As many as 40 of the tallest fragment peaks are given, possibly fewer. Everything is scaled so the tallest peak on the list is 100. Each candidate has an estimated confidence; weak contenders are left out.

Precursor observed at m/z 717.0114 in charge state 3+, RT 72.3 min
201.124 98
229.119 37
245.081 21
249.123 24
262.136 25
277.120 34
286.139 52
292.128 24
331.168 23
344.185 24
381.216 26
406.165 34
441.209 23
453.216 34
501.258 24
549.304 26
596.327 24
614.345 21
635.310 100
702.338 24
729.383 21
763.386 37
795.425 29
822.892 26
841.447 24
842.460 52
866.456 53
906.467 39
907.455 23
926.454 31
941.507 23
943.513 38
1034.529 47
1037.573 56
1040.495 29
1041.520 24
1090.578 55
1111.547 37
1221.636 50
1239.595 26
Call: DIFEEIYQANYKPEFDK
Probability correct: 99%
Not ruled out: n/a
Theoretical neutral mass: 2148.0052 Da
Precursor error: +3.4 ppm
Matched intensity: 32%
Cleavages seen: 9 of 16
Stretches of unproven order: D1-I2, F3-E4, E5-Y7, P13-F15, D16-K17
Fragment ions: 201.124 [a2]; 229.119 [b2]; 262.136 [y2]; 635.310 [y5]; 763.386 [y6]; 822.892 [y13++]; 926.454 [y7]; 1040.495 [y8]; 1111.547 [y9]; 1239.595 [y10]

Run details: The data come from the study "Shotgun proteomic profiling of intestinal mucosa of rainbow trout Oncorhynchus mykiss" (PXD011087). The sample under study is from Oncorhynchus mykiss. Sample conditions: material: posterior intestinal mucosa; treatment: Yersinia ruckeri biotype 2 (A7959-11) bath exposure; time: 3 days post exposure; extract: FASP tryptic digest. Digestion: trypsin. MS/MS acquired on TripleTOF 5600.